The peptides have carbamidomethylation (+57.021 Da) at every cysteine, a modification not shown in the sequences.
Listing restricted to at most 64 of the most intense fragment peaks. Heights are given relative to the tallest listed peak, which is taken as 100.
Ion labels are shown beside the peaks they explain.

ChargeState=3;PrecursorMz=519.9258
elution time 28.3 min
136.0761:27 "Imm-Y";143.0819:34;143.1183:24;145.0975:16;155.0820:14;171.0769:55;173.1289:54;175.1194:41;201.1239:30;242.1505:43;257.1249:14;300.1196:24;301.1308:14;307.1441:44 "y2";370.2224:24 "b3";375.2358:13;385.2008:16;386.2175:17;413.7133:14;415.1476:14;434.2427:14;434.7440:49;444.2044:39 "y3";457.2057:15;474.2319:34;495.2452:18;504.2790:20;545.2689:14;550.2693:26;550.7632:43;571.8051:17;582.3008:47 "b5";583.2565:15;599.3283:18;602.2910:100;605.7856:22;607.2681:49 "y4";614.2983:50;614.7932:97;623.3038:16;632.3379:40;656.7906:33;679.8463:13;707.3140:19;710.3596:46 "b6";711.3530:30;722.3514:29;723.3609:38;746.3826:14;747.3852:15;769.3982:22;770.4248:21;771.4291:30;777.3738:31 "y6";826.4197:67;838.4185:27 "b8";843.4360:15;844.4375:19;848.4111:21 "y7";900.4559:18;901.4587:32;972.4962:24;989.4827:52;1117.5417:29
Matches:
- [Carbamyl]-GLRPDQAGIYHCK, probability 80%

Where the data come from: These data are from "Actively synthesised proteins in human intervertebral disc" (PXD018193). Sampled organism(s): Homo sapiens. Experimental condition: material: nucleus pulposus; treatment: ex vivo explant culture with heavy arginine and lysine in hypoxia (1% oxygen); time: 7 days; medium: arginine- and lysine-free alpha-MEM with 10% dialysed FBS, Arg6 and Lys4. The proteins had been digested by trypsin. The instrument was Orbitrap Fusion Lumos, and the fragmentation method was HCD.